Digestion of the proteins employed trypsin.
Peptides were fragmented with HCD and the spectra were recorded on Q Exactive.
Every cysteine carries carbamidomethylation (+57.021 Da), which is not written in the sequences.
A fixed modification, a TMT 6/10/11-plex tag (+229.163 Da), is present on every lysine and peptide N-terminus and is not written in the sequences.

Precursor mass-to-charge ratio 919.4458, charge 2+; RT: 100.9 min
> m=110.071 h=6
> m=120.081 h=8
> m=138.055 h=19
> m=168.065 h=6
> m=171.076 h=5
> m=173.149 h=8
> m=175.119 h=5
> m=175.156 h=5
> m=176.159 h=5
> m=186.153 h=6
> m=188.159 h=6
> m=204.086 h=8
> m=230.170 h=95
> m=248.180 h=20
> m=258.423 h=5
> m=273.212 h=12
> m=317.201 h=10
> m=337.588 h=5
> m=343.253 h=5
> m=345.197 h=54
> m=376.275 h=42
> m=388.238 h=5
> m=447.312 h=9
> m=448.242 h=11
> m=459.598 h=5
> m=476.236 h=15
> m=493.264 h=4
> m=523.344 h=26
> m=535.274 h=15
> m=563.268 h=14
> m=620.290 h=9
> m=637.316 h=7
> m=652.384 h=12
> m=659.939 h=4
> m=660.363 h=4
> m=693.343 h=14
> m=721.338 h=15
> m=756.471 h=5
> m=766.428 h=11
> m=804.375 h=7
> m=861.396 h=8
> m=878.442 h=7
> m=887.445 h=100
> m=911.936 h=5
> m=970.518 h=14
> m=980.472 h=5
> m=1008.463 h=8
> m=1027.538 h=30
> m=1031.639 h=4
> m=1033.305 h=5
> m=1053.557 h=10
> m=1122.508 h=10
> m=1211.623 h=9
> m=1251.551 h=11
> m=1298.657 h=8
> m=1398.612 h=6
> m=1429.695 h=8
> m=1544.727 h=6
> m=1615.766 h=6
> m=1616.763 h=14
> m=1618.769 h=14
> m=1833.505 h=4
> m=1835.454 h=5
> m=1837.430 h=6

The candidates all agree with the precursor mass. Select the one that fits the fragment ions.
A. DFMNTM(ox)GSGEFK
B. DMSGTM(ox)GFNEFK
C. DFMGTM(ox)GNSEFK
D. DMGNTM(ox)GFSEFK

(B)

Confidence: very high
Fragment matches: 887.445 -> precursor-CH4SO^2+, 230.170 -> cleaved tag, 345.197 -> b(1), 376.275 -> y(1), 523.344 -> y(2), 476.236 -> b(2), 535.274 -> a(3), 721.338 -> b(5), 563.268 -> b(3), 693.343 -> a(5), 970.518 -> y(6), 652.384 -> y(3), 1251.551 -> b(10)-CH4SO, 766.428 -> y(4), 448.242 -> a(2), 317.201 -> a(1), 1053.557 -> y(7)-CH4SO, 1122.508 -> b(9)-CH4SO, 1211.623 -> y(9)-CH4SO, 620.290 -> b(4), 1298.657 -> y(10)-CH4SO, 1429.695 -> y(11)-CH4SO, 861.396 -> b(7)-CH4SO, 120.081 -> imm F, 1008.463 -> b(8)-CH4SO, 804.375 -> b(6)-CH4SO, 1398.612 -> b(11)-CH4SO